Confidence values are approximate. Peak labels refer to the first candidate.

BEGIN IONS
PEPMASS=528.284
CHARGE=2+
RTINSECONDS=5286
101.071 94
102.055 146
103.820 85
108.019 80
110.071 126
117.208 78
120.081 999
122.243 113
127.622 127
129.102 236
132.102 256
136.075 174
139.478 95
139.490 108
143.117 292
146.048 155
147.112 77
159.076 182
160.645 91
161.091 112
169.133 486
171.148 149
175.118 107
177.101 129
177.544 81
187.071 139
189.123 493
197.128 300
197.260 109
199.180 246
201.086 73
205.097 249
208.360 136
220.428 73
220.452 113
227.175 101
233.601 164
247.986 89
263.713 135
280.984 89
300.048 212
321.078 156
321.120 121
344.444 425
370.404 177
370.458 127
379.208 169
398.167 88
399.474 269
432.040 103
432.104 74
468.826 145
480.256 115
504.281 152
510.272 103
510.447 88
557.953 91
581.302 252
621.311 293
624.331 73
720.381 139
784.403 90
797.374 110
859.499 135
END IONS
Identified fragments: 132.102 y1 +L | 189.123 y2 +G | 379.208 b3 +LHQ | 621.311 b5 +NQ | 720.381 b6 +V | 101.071 imm. Q | 110.071 imm. H | 120.081 imm. F
Sequences that fit:
- LHQNQVFGL (98%)
PTMs: none; Explained intensity: 24%; Backbone bonds with an ion: 5 of 8; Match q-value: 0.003; Protein match: Tyrosine--tRNA ligase (tyrS, P0AGK0); Cleavage: one end was not made by the enzyme

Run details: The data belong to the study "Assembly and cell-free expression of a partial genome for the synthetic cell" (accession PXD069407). Sample details: material: cell-free expression reaction (PURE system); time: 16 h at 37 °C; extract: tryptic digest. Enzymatic digestion was performed using trypsin. Mass spectrometer: Q Exactive.